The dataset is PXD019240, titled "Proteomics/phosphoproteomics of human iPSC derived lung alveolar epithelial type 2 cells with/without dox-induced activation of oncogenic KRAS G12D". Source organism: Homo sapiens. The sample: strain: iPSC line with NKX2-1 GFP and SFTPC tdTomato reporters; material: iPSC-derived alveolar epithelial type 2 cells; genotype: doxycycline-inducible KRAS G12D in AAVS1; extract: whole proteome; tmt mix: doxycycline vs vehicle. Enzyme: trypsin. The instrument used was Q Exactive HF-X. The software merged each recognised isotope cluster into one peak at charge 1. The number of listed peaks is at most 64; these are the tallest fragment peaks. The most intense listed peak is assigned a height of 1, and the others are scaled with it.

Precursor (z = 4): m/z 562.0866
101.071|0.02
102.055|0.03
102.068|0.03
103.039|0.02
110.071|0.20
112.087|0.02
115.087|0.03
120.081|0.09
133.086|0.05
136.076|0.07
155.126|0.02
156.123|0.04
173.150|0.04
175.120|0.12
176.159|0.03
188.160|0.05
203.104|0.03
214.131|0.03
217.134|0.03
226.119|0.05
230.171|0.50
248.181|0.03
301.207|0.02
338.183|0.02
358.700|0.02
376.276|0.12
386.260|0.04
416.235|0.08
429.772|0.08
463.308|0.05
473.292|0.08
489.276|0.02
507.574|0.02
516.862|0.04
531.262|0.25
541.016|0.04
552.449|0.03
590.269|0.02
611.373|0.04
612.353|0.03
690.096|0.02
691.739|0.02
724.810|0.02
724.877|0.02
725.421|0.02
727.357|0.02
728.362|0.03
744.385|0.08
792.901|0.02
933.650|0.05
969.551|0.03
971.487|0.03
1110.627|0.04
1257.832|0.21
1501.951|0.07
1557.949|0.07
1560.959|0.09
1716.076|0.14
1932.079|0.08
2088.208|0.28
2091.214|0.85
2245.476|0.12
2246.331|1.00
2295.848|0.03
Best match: (tmt)-ADDGRPFPQVIK(tmt)SK(tmt)
Certainty: 99%
Molecular formula: C93[13C]12H172N23[15N]3O27
Theoretical neutral mass: 2244.3199 Da
Intensity explained: 28%
Backbone bonds with an ion: 9 of 13
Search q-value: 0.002
Order not fixed by the main ion series: G4-R5, P6-F7, P8-Q9, I11-K12
Marked peaks:
230.17: whole tag
531.26: b3
1257.83: y7
376.28: y1
120.08: F immonium
744.39: b5
416.24: b2
1501.95: y9
463.31: y2
933.65: y4
516.86: y5++
971.49: b7-NH3
112.09: R-NH3 immonium
727.36: b5-NH3
301.21: b1
101.07: Q immonium